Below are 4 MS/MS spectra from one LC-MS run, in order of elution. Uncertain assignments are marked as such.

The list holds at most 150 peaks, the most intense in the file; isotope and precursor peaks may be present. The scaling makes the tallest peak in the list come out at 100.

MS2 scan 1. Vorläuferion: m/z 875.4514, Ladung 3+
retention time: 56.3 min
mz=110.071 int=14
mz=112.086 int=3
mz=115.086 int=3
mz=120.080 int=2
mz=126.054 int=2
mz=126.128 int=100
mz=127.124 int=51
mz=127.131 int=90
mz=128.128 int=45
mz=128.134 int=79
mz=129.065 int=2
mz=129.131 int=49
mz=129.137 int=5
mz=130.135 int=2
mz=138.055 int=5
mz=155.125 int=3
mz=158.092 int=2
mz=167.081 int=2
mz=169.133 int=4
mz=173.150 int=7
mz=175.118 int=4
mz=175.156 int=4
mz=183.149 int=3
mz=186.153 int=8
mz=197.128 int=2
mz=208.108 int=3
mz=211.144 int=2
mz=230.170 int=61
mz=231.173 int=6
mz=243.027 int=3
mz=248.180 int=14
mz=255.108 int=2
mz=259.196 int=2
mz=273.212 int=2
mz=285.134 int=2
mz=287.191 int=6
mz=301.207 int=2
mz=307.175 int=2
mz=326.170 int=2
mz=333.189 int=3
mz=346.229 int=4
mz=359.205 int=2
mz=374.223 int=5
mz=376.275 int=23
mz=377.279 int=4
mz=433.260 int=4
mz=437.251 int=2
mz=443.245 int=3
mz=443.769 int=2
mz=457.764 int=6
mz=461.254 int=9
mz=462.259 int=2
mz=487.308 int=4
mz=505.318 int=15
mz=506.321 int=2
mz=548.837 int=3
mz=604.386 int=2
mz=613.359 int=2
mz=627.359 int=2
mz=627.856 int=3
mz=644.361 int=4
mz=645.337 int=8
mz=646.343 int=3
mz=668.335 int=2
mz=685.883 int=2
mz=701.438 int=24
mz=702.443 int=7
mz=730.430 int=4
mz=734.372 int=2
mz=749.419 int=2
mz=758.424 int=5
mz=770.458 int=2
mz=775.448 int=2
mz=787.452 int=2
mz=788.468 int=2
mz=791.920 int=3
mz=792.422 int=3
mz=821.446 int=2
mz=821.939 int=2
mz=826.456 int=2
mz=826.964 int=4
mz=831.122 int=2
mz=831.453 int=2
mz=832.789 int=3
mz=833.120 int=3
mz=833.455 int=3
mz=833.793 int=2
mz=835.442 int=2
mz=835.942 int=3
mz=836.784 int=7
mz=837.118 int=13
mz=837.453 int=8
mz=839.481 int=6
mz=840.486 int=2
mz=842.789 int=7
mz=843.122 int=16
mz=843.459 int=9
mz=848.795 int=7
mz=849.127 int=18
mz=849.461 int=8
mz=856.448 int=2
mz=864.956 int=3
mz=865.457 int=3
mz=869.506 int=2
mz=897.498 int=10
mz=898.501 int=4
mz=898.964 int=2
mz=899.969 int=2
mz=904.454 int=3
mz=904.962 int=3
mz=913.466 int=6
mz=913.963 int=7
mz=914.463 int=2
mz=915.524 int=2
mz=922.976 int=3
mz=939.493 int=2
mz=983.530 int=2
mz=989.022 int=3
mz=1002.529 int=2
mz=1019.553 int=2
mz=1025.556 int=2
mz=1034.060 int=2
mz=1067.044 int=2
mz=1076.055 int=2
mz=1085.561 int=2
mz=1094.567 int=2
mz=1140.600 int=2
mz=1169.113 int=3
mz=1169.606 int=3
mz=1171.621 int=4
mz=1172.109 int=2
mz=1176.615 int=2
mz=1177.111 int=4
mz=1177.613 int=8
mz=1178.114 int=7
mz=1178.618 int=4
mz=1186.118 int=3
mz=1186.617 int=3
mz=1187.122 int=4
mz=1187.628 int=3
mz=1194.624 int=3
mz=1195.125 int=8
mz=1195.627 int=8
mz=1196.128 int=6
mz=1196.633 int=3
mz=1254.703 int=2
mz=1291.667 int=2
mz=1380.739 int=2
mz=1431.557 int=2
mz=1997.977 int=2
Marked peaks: imm R-17 at 112.086; reporter ion at 126.128; reporter ion at 127.124; reporter ion at 127.131; reporter ion at 128.128; reporter ion at 128.134; reporter ion at 129.131; reporter ion at 129.137; reporter ion at 130.135; whole tag at 230.170; whole tag 13C at 231.173; a1 at 259.196; b1 at 287.191; int(PVE) at 326.170; a2 at 346.229; b2 at 374.223; y1 at 376.275; y1 13C at 377.279; a3 at 433.260; b3-18 at 443.245; b7^2 at 457.764; b3 at 461.254; b3 13C at 462.259; y2-18 at 487.308; y2 at 505.318; y2 13C at 506.321; y3 at 604.386; b10^2 at 627.359; b10^2 13C at 627.856; b5 at 645.337; b5 13C at 646.343; y4 at 701.438; y4 13C at 702.443; a6 at 730.430; b6 at 758.424; y5-18 at 770.458; y5 at 788.468; prec-98^3 at 842.789; prec-98^3 13C at 843.122; prec-98^3 13C2 at 843.459; b7-17 at 897.498; b7-17 13C at 898.501; b17-98^2 at 913.466; b17-98^2 13C at 913.963; b17-98^2 13C2 at 914.463; y8-17 at 1002.529; y8 at 1019.553; b20-98^2 at 1076.055
Best candidate: (tmt)-GSSPSIRPIQ(deam)GS(ph)QGSSSPVEK(tmt) (confidence 0.30) / (tmt)-GSSPSIRPIQGSQGSS(ph)SPVEK(tmt) via the M+1 peak (confidence 0.20) / (tmt)-GSSPSIRPIQGSQGS(ph)SSPVEK(tmt) via the M+1 peak (confidence 0.10) / (tmt)-GSSPSIRPIQGS(ph)QGSSSPVEK(tmt) via the M+1 peak (confidence 0.10)

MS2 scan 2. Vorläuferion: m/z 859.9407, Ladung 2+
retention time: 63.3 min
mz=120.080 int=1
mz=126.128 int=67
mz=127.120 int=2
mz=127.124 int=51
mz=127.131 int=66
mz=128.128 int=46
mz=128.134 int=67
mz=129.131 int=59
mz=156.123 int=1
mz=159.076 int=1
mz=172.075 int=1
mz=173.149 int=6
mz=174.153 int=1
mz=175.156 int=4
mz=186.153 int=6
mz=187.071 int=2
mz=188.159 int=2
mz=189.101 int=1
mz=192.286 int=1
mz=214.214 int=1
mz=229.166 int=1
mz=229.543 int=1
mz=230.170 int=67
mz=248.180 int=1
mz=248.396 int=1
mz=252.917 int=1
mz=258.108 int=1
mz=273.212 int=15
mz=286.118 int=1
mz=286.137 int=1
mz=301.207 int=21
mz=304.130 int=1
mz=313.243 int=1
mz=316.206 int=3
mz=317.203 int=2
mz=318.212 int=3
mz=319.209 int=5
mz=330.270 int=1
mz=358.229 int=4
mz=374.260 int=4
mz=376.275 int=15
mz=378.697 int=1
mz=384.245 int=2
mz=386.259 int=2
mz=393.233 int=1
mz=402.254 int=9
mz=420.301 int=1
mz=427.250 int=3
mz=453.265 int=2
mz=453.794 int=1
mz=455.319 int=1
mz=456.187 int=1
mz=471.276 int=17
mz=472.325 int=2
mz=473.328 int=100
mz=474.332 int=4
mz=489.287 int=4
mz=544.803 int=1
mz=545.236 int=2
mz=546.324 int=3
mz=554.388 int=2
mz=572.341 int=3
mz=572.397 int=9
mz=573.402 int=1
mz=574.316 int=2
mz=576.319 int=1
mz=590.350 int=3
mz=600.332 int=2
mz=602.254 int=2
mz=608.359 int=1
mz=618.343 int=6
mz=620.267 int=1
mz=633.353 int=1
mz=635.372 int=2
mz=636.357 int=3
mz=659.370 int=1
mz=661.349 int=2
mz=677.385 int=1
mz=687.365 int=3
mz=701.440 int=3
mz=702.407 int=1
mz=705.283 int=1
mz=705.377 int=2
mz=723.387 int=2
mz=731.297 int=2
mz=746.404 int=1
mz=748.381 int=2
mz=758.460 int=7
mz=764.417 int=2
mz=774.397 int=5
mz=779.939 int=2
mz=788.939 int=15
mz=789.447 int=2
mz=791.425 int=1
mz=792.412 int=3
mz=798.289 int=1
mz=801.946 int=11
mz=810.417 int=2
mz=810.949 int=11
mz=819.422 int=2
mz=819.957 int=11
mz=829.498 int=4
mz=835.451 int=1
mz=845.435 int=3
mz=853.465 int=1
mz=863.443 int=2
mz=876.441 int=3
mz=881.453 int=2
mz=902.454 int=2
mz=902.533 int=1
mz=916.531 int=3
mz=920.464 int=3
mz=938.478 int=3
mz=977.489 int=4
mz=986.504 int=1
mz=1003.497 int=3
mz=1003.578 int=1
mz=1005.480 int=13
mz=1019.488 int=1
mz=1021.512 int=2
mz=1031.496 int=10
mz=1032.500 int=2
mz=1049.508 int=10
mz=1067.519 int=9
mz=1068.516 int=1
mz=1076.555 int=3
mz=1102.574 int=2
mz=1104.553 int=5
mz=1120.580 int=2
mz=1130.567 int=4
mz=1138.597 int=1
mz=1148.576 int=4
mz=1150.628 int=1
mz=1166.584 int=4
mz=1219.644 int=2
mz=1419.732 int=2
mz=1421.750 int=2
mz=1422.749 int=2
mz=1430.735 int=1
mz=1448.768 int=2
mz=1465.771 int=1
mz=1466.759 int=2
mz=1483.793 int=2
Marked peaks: imm F at 120.080; reporter ion at 126.128; reporter ion at 127.120; reporter ion at 127.124; reporter ion at 127.131; reporter ion at 128.128; reporter ion at 128.134; reporter ion at 129.131; int(SA) at 159.076; int(GE) at 187.071; whole tag at 230.170; int(AGE) at 258.108; a1 at 273.212; int(GEV) at 286.137; b1 at 301.207; a2 at 374.260; y1 at 376.275; b2-18 at 384.245; b2 at 402.254; y2-18 at 455.319; b3-18 at 471.276; y2 at 473.328; y2 13C at 474.332; b3 at 489.287; y3-18 at 554.388; y3 at 572.397; y3 13C at 573.402; a4 at 608.359; b4-18 at 618.343; b4 at 636.357; y4 at 701.440; b5-98 at 705.377; y5 at 758.460; b6-98 at 792.412; prec-98^2 at 810.949; y6 at 829.498; b7-98 at 863.443; y7 at 916.531; b8-98 at 920.464; b9-98 at 1049.508; b10-98 at 1148.576; y10-98 at 1219.644
Best candidate: (tmt)-ATSFS(ph)SAGEVPK(tmt) (confidence 0.50) / (tmt)-ATSFSS(ph)AGEVPK(tmt) (confidence 0.45)
The site of the modification is ambiguous.

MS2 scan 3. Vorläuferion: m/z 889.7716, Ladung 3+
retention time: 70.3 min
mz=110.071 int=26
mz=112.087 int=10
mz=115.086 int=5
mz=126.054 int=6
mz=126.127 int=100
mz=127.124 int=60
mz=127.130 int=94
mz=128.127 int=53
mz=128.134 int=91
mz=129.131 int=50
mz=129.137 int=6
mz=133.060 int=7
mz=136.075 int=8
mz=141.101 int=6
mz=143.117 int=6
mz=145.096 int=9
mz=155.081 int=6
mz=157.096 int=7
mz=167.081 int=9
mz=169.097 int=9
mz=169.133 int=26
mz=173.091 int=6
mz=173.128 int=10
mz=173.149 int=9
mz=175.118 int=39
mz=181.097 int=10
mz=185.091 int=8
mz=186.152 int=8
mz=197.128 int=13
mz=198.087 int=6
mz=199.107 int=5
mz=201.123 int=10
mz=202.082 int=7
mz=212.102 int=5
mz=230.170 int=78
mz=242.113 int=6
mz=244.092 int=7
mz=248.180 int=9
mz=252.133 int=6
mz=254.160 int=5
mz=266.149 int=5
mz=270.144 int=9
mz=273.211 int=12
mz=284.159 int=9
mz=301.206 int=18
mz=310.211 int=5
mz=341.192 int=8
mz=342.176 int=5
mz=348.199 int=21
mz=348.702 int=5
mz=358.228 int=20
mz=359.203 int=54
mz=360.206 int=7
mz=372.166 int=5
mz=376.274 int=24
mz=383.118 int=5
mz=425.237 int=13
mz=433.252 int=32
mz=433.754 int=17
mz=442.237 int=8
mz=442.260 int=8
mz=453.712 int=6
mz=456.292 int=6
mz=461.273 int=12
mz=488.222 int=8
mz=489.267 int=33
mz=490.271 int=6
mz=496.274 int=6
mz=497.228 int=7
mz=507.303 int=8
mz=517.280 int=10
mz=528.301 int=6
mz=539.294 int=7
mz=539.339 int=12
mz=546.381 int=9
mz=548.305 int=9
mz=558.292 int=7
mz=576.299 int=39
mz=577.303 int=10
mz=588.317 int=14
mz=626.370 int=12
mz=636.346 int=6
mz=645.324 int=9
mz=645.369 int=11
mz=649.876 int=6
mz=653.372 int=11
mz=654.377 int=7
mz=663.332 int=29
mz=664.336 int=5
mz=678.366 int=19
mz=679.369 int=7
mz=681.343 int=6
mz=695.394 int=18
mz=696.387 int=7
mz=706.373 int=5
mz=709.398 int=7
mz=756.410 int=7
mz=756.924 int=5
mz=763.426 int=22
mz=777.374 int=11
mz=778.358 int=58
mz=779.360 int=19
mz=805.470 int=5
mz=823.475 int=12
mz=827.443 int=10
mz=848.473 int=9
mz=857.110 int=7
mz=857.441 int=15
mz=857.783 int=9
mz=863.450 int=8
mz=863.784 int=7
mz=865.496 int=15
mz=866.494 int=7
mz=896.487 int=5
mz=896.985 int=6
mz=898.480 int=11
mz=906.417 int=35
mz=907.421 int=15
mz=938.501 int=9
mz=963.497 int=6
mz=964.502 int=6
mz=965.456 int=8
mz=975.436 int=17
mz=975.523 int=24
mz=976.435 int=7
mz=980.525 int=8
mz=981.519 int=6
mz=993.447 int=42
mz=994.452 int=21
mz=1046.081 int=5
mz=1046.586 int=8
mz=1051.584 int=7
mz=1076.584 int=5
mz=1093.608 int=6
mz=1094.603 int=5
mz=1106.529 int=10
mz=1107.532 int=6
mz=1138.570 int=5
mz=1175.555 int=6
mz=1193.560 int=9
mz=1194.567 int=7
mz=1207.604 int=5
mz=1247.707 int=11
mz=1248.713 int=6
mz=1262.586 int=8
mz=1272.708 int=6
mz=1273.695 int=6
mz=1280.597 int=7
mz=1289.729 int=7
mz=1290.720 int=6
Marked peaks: imm R-17 at 112.087; reporter ion at 126.127; reporter ion at 127.124; reporter ion at 127.130; reporter ion at 128.127; reporter ion at 128.134; reporter ion at 129.131; reporter ion at 129.137; y1 at 175.118; whole tag at 230.170; int(SPV-18) at 266.149; a1 at 273.211; int(SPV) at 284.159; b1 at 301.206; int(PVL) at 310.211; y3-18 at 341.192; y3-17 at 342.176; y6-98^2 at 348.199; y6-98^2 13C at 348.702; b2 at 358.228; y3 at 359.203; y3 13C at 360.206; int(PVLD) at 425.237; y8-98^2 at 433.252; y8-98^2 13C at 433.754; y4-98 at 442.237; a3 at 461.273; b3 at 489.267; b3 13C at 490.271; int(PVLDA) at 496.274; a4 at 548.305; b4-18 at 558.292; b4 at 576.299; b4 13C at 577.303; b5-18 at 645.324; y12-98^2 at 645.369; b5 at 663.332; b5 13C at 664.336; y6-98 at 695.394; b6 at 777.374; y8-98 at 865.496; y8-98 13C at 866.494; y17-98^2 at 896.487; y17-98^2 13C at 896.985; b8-17 at 975.436; b8-17 13C at 976.435; y9-98 at 980.525; y10-98 at 1093.608; y10-98 13C at 1094.603; b10-17 at 1175.555; b11-17 at 1262.586; y12-98 at 1289.729
Best candidate: (tmt)-AGMSSNQSISSPVLDAVPRT(ph)PSR via the M+1 peak (confidence 0.95)

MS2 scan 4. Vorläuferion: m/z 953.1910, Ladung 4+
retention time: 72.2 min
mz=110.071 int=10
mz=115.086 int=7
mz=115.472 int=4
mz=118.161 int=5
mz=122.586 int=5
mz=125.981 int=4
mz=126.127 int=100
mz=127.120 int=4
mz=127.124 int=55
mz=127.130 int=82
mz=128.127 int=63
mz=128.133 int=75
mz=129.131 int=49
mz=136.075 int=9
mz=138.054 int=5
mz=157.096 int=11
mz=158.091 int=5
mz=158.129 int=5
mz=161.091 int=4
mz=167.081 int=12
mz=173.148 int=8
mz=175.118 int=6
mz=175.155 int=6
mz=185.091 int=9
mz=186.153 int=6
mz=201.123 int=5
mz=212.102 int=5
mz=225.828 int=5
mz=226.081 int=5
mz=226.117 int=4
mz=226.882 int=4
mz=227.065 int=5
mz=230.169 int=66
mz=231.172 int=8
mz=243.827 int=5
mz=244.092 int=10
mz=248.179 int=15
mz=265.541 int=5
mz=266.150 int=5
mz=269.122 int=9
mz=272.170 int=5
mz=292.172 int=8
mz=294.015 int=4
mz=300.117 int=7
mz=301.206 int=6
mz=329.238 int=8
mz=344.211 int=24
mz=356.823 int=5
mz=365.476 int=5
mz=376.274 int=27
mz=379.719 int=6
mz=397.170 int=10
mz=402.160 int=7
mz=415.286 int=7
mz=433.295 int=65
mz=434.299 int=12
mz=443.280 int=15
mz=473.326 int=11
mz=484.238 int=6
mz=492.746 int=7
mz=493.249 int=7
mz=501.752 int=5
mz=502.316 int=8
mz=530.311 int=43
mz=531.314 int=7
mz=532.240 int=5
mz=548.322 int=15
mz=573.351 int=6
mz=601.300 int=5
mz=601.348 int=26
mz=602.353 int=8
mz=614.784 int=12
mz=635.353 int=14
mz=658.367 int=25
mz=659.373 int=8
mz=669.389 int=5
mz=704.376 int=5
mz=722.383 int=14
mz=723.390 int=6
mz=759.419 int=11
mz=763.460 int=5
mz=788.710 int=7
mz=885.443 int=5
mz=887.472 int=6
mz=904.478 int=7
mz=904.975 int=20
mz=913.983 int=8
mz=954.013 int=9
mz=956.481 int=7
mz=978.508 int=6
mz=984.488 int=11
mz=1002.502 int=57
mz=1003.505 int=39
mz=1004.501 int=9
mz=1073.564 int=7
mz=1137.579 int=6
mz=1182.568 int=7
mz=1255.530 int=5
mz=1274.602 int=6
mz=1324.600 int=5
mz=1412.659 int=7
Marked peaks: reporter ion at 126.127; reporter ion at 127.120; reporter ion at 127.124; reporter ion at 127.130; reporter ion at 128.127; reporter ion at 128.133; reporter ion at 129.131; imm Y at 136.075; int(PS-28) at 157.096; int(PS-18) at 167.081; int(PS) at 185.091; whole tag at 230.169; whole tag 13C at 231.172; int(QD) at 244.092; y3-17^2 at 266.150; int(PSD) at 300.117; b1 at 344.211; y1 at 376.274; int(PPSD) at 397.170; int(GTQD) at 402.160; a2 at 415.286; y2 at 433.295; y2 13C at 434.299; b2 at 443.280; a3 at 502.316; b3 at 530.311; b3 13C at 531.314; y3 at 548.322; a4 at 573.351; b4 at 601.348; b4 13C at 602.353; y4 at 635.353; b5 at 658.367; b5 13C at 659.373; y5-18 at 704.376; y5 at 722.383; y5 13C at 723.390; b6 at 759.419; y6 at 885.443; b7 at 887.472; y7 at 956.481; b8-18 at 984.488; b8 at 1002.502; b8 13C at 1003.505; b8 13C2 at 1004.501; y9-18 at 1182.568
Best candidate: (tmt)-NVSAGTQDVPS(ph)PPSDYVERVDSPM(ox)AYSSN(deam)GK(tmt) (confidence 0.90)
Precursor error: -5.1 ppm

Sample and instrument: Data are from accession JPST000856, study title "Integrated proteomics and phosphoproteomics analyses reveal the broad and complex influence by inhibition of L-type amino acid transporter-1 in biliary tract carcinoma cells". The sample is from Homo sapiens. Protease: trypsin. The mass spectrometer was Q Exactive.